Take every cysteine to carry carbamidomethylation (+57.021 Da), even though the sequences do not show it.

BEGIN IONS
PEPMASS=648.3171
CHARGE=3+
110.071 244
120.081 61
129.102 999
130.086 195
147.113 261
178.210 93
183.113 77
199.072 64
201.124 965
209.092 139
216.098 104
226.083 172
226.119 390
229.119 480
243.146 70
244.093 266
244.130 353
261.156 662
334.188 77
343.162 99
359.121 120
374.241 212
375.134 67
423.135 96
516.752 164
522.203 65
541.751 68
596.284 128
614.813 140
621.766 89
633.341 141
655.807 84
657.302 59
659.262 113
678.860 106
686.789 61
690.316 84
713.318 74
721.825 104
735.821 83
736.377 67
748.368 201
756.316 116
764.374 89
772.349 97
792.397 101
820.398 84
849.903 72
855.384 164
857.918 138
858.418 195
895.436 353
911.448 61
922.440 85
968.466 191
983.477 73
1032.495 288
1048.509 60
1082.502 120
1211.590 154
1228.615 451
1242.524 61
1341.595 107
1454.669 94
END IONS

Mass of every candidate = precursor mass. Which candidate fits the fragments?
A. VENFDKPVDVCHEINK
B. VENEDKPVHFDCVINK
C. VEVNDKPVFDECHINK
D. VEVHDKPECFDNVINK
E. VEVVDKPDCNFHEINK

Select B (VENEDKPVHFDCVINK). Series b and y, matched ions: 7 for A, 20 for B, 6 for C, 7 for D and 6 for E.

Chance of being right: 99%
Fragment annotation: y(1)-H2O (129.102) | a(2) (201.124) | y(2) (261.156) | b(2) (229.119) | y(10) (1228.615) | y(7) (895.436) | y(2)-NH3 (244.130) | y(8) (1032.495) | internal EN (244.093) | y(1) (147.113) | immonium H (110.071) | y(3) (374.241) | y(6) (748.368) | y(1)-NH3 (130.086) | y(14) 2+ isotope (858.418) | internal EN-H2O (226.083) | y(8) 2+ (516.752) | y(10)-NH3 (1211.590) | y(5) (633.341) | y(10) 2+ (614.813) | y(14) 2+ (857.918) | internal PVHFD (596.284) | internal NED (359.121) | internal PVHFDC (756.316) | y(11) 2+ (678.860) | internal EN-CO (216.098) | b(3) (343.162) | internal FDC (423.135) | y(15) 2+ (922.440) | b(11) 2+ (655.807) | b(12) 2+ (735.821) | internal PVH (334.188) | y(2)-H2O (243.146) | y(12) 2+ (736.377) | internal DCV (375.134) | internal FDCV (522.203) | immonium F (120.081) | b(8) (911.448) | b(9) (1048.509)